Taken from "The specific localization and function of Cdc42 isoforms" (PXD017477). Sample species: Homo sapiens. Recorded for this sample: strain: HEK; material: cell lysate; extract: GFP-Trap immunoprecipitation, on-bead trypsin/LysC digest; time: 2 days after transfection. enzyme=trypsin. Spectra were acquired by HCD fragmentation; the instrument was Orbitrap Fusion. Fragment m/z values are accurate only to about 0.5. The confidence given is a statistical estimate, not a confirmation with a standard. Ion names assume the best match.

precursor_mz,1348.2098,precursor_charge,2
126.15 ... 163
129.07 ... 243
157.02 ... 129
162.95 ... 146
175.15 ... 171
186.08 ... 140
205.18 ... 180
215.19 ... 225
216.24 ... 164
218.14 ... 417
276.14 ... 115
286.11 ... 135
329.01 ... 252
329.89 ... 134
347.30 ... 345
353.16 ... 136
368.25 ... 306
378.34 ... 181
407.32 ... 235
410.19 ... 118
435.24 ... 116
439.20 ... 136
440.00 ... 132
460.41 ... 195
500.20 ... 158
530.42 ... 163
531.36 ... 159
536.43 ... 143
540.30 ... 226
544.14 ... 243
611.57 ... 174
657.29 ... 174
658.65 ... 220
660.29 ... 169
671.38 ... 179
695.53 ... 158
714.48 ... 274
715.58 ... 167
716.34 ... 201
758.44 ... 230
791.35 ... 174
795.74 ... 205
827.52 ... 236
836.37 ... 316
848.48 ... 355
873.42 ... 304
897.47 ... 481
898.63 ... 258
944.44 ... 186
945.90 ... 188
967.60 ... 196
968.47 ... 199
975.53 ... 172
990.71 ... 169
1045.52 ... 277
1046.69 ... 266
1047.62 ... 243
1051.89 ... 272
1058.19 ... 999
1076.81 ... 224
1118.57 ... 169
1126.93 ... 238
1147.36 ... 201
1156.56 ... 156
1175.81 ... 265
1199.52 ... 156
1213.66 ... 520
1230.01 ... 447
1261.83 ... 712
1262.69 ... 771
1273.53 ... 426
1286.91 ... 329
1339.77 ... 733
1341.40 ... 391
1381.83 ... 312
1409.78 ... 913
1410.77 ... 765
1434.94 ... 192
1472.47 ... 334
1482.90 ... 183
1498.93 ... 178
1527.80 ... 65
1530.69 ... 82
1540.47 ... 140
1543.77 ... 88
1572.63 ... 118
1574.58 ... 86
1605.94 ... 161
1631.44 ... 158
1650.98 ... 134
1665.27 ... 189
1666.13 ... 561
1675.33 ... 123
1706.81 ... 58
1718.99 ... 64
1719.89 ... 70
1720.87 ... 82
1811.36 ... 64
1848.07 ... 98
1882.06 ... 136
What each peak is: 1409.78 = b14 | 1410.77 = b14 isotope | 1213.66 = b12 | 218.14 = y2 | 848.48 = y8 | 347.30 = y3 | 1286.91 = y12 | 1045.52 = b10 | 129.07 = a1 or y1-18 | 758.44 = b7 | 460.41 = y4 | 944.44 = b9 | 1482.90 = y14 | 657.29 = b6 | 660.29 = y6 | 1118.57 = b22^2+ or y22-18^2+ | 1605.94 = b16 | 531.36 = y5 | 1650.98 = y16 | 1848.07 = b18 | 1719.89 = b17 isotope | 1718.99 = b17
First choice: RPSTSQTVSTPAPVPVIESTEAIEAK (confident)
PTMs: none | Calculated monoisotopic mass: 2694.4076 Da | Share of listed intensity explained: 25% | Bond coverage: 14 of 25 | Taxon: Homo sapiens | Neutral mass: 2694.405 Da | Order not fixed by the main ion series: R1-Q6, V8-S9, P11-A12, P13-V14, P15-V16, S19-T20, A25-K26